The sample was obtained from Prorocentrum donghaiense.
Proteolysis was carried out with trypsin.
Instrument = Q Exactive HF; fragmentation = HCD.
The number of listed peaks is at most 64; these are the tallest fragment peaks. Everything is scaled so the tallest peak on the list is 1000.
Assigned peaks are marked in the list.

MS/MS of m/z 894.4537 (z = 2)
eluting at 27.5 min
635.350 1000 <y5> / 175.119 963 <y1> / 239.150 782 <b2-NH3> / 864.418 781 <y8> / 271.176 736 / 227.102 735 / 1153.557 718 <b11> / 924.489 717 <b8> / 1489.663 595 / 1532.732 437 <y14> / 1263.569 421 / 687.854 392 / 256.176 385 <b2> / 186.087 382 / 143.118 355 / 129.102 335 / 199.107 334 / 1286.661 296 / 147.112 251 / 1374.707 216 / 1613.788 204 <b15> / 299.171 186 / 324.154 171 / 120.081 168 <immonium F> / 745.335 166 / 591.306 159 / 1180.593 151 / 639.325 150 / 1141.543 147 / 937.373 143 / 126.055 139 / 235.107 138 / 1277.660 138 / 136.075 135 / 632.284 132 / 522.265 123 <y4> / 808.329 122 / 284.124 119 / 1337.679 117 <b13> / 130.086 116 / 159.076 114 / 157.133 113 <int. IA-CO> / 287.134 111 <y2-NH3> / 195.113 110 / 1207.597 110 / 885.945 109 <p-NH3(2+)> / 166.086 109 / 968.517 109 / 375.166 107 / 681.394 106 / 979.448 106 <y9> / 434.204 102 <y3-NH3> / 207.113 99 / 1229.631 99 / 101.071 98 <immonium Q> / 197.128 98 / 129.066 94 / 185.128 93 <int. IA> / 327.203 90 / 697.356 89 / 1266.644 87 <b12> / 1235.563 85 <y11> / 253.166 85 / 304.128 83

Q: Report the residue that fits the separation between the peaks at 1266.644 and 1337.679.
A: Here the gap is 71.035, a match for alanine (A) with its residue mass of 71.037.

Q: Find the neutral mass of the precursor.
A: With 1.00728 as the proton mass, (m/z − 1.00728) × 2 = 1786.893 Da.

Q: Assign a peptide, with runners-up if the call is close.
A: VRPSIQQDGGDIAFER
How sure: 99%

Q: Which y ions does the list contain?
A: y1, y4, y5, y8, y9, y11 and y14.

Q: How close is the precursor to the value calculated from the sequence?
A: The deviation from the calculated m/z of 894.4554 is -1.9 ppm.

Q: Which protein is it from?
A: Scaffold protein Nfu/NifU N-terminal domain-containing protein (PCOR1329_LOCUS27866, A0ABN9SE46, Prorocentrum cordatum), residues 349 to 364.